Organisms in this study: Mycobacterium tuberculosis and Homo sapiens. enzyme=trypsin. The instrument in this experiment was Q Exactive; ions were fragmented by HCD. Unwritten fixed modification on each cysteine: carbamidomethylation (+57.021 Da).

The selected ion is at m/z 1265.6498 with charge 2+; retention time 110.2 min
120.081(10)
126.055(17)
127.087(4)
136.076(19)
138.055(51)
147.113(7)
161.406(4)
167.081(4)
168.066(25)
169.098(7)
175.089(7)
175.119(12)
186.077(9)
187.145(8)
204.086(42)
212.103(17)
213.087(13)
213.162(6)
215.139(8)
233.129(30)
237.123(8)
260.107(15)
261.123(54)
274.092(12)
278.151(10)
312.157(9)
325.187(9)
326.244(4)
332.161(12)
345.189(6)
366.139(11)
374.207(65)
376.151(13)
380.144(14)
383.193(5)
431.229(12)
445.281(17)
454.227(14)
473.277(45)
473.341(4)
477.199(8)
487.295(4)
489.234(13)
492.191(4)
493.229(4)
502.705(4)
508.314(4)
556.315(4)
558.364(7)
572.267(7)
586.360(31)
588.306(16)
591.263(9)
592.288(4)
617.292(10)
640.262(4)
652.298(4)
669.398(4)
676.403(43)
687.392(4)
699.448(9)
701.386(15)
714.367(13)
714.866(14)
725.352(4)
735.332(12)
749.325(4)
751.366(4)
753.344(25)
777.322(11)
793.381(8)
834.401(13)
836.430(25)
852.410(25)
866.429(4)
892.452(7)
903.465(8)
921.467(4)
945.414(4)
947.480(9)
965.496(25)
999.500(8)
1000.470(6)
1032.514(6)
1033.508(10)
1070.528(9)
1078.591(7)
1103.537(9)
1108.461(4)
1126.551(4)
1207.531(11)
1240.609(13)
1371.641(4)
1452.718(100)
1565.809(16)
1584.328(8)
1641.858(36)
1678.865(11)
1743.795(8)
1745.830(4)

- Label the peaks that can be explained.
  y13+ = 1452.718, PYL internal = 374.207, PYLV internal = 473.277, y6+ = 676.403, PYLVL internal = 586.360, b8+ = 965.496, y7+ = 836.430, b6+ = 753.344, b7+ = 852.410, immonium Y = 136.076, y14+ = 1565.809, PDVAA internal = 454.227, b3+ = 380.144, YDP internal = 376.151, DPYL internal = 489.234, b7-H2O+ = 834.401, PAYV internal = 431.229, PAY internal = 332.161, b6-H2O+ = 735.332, y15+ = 1678.865, PDVAAY internal = 617.292, PYLVLI internal = 699.448, b8-H2O+ = 947.480, PDV internal = 312.157, y9+ = 1070.528, y8+ = 999.500, a2+ = 237.123, b4+ = 477.199, y1+ = 147.113, b9+ = 1078.591, PDVA internal = 383.193, b5+ = 640.262, a6+ = 725.352, LVL internal = 326.244, y4+ = 508.314, AYCP internal = 492.191

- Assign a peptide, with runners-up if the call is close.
  TYDPYLVLIPDVAAYCPAYVVK (0.99)